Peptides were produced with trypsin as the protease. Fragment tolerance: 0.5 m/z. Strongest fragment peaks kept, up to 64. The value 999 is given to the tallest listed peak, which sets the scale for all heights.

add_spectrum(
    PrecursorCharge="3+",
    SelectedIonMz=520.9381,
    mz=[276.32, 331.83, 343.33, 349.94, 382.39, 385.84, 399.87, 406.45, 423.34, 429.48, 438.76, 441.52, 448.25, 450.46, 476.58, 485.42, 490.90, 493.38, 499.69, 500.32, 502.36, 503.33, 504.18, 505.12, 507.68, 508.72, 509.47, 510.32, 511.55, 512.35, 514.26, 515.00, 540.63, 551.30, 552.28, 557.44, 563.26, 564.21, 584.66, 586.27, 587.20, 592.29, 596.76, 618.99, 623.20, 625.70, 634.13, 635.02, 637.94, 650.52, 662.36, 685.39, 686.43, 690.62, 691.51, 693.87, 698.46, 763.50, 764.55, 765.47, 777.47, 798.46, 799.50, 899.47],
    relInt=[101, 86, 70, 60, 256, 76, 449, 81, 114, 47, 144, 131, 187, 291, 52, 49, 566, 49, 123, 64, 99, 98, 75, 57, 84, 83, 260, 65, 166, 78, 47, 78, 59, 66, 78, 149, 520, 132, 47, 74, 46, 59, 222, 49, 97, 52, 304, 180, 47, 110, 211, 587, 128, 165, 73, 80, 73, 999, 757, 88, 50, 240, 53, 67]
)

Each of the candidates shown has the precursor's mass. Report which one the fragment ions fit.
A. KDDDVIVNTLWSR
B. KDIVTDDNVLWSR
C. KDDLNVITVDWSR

Choice C (KDDLNVITVDWSR).

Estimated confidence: very strong, 99%
Fragment assignments: y3 448.25, y4 563.26, y5 662.36, y5²⁺ 331.83, y6 763.50, y6²⁺ 382.39, y7²⁺ 438.76, b5 586.27, b6 685.39, b6²⁺ 343.33, b7 798.46, b7²⁺ 399.87, b8 899.47, b8²⁺ 450.46, b9²⁺ 499.69, b10²⁺ 557.44, b12²⁺ 693.87, b9-H2O²⁺ 490.90, b11²⁺ or y11-H2O²⁺ 650.52, y4+i 564.21, b6+i 686.43, b7+i 799.50